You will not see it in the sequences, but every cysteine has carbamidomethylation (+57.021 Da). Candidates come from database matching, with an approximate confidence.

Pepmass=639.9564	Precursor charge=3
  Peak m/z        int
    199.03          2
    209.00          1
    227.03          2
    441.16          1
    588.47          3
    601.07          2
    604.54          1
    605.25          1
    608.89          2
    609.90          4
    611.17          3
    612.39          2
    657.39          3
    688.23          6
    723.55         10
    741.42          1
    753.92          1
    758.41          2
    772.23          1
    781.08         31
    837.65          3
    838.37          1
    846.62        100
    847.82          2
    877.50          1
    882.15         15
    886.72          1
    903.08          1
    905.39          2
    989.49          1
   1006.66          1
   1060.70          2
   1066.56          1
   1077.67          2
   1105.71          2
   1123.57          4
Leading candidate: (ac)-LAMDAASSEFYNKEDGK
Reliability: doubtful
Matched peaks: b2 at 227.03; y16+++ at 588.47; y12++ at 688.23; y13++ at 723.55; y14++ at 781.08; y15-H2O++ at 837.65; y15++ at 846.62; y16++ at 882.15

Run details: Sample source (organism): Bacillus subtilis subsp. subtilis str. 168. Sample conditions: strain: 168; material: cells; medium: LB; extract: anti-FLAG affinity pull-down, in-gel tryptic digest. Protease used: trypsin. Instrument | Q Exactive Plus. Fragment masses are of low resolution, good to about 0.5 m/z.